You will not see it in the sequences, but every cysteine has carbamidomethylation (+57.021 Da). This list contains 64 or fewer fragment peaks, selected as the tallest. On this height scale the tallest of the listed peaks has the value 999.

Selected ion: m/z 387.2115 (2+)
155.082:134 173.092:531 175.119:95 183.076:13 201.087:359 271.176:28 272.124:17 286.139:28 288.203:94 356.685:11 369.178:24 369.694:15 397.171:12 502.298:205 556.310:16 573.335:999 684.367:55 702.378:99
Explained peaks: a2 (173.092), y1 (175.119), b2-18 (183.076), b2 (201.087), y2-17 (271.176), b3 (272.124), int(ADV) (286.139), y2 (288.203), y4 (502.298), y5-17 (556.310), y5 (573.335), y6-18 (684.367), y6 (702.378)
Best candidate: AEADVIR
Reliability: 0.99
Modifications: none; Bond coverage: 5 of 6; Stretches of unproven order: D4-V5

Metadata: Sample details: run type: standard. Fragmented by HCD. Source: synthetic peptides.